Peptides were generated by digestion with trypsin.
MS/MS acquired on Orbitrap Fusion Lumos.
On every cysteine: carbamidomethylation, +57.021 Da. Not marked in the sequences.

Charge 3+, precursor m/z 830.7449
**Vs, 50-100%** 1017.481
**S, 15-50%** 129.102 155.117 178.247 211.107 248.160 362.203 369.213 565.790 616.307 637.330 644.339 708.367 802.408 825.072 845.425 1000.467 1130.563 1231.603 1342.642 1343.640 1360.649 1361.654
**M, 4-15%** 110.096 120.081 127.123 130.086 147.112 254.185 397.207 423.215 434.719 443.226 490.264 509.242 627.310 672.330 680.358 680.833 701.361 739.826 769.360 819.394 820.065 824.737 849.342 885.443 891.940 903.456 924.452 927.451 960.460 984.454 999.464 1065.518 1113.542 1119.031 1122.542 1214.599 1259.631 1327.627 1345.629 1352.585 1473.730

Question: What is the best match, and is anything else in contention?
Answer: [Delta:H(2)C(2)]-KVDFQGTTNLETIGDHAFQNTK
Reliability: highly likely, 90%

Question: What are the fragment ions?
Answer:
147.112 y1 +K
248.160 y2 +T
362.203 y3 +N
490.264 y4 +Q
637.330 y5 +F
708.367 y6 +A
845.425 y7 +H
423.215 y7^2+
960.460 y8 +D
509.242 y9^2+ +G
1231.603 y11 +TI
616.307 y11^2+
1119.031 y20^2+
155.117 b1 +[Delta:H(2)C(2)]-K
254.185 b2 +V
369.213 b3 +D
644.339 b5 +FQ
701.361 b6 +G
802.408 b7 +T
903.456 b8 +T
565.790 b10^2+ +NL
1259.631 b11 +E
680.833 b12^2+ +T
891.940 b16^2+
927.451 b17^2+ +A
129.102 y1-H2O
130.086 y1-NH3
999.464 y9-H2O
627.310 b5-NH3
885.443 b8-H2O
443.226 b8-H2O^2+
1000.467 b9-NH3
1113.542 b10-NH3
1342.642 b12-H2O
1343.640 b12-NH3
672.330 b12-NH3^2+
127.123 a1
824.737 precursor-H2O^3+
825.072 precursor-NH3^3+
120.081 immonium F

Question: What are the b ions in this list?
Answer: b1, b2, b3, b5, b6, b7, b8, b10, b11, b12, b16 and b17.

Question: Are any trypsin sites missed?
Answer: Cleavage was missed after K1, for a total of 1.

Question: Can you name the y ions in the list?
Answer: y1, y2, y3, y4, y5, y6, y7, y8, y9, y11 and y20.